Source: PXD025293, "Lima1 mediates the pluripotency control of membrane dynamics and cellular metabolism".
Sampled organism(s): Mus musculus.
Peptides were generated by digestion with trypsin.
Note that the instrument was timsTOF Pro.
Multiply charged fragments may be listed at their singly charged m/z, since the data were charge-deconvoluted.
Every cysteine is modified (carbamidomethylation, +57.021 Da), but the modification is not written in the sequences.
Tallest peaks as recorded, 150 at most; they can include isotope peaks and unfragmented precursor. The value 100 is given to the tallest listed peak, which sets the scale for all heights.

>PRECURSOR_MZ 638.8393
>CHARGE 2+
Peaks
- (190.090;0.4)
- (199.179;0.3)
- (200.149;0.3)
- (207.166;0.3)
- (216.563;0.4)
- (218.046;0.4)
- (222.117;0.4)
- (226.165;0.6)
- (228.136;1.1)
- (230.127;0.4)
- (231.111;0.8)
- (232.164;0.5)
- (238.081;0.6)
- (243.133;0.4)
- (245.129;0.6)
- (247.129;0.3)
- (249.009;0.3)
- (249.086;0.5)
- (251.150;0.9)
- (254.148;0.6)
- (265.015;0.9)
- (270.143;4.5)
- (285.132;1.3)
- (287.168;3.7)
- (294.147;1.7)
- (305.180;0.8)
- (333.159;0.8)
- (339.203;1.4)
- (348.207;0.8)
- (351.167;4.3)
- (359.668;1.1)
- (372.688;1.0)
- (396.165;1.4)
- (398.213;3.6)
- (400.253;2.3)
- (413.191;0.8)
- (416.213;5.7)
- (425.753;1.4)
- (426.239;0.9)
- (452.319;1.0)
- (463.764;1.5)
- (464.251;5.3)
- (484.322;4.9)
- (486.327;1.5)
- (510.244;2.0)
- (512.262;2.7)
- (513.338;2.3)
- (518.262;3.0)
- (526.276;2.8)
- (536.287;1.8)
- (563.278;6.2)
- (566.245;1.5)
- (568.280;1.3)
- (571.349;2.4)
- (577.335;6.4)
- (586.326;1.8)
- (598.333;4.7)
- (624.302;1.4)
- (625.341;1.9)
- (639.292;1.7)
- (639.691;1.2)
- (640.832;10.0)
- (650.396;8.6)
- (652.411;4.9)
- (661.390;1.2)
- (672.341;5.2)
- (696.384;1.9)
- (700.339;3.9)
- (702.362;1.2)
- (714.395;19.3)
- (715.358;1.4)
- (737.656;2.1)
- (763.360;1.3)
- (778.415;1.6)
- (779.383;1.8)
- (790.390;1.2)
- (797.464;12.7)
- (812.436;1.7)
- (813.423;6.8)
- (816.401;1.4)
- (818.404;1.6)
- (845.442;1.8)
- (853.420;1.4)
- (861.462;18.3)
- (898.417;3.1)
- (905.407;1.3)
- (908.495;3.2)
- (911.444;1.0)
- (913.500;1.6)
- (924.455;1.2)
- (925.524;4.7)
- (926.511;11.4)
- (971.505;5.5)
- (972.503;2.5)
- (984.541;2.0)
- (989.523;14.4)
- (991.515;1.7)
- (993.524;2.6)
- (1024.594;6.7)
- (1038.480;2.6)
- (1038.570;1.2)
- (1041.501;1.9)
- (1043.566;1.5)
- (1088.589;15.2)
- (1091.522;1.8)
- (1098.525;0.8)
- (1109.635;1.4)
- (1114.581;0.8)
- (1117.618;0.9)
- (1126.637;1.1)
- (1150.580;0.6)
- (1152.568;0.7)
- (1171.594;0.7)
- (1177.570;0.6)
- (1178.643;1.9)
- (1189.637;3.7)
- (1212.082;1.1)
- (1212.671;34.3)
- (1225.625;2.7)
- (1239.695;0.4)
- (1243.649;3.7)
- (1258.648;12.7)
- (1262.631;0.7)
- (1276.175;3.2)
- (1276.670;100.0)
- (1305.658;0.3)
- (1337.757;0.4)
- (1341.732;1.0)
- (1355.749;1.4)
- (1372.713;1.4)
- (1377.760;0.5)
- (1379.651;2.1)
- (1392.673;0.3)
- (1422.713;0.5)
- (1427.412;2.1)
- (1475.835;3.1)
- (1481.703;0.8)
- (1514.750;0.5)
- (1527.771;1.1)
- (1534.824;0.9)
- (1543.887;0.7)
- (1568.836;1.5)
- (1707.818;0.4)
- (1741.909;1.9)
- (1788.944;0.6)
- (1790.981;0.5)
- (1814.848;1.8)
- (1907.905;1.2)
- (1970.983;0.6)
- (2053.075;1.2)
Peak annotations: 270.143 -> b3-H2O, 287.168 -> y3-CH4SO, 294.147 -> y2, 333.159 -> y3-H2O, 351.167 -> y3, 398.213 -> b7-H2O^2, 400.253 -> y4-CH4SO, 413.191 -> int(QFH), 416.213 -> b4, 464.251 -> y4, 512.262 -> int(VQFH), 513.338 -> y5-CH4SO, 526.276 -> int(QFHI), 536.287 -> y9-NH3^2, 563.278 -> b5, 577.335 -> y5, 650.396 -> y6-CH4SO, 672.341 -> a6, 700.339 -> b6, 714.395 -> y6, 797.464 -> y7-CH4SO, 813.423 -> b7, 861.462 -> y7, 908.495 -> b8-H2O, 925.524 -> y8-CH4SO, 926.511 -> b8, 989.523 -> y8, 1024.594 -> y9-CH4SO, 1088.589 -> y9, 1189.637 -> y10, 1276.670 -> parent
Peptide call: STVQFHILGM[+15.9949]K 0.99
Chemical formula: C57H93N15O16S; Calculated mass: 1275.6645 Da; Precursor error: -0.4 ppm; Intensity explained: 57%; Bonds covered: 9 of 10; Protein match: RING finger and CHY zinc finger domain-containing protein 1 (Rchy1, Q9CR50); Taxon: Mus musculus; Neutral mass: 1275.664 Da; Order not fixed by the main ion series: M10-K11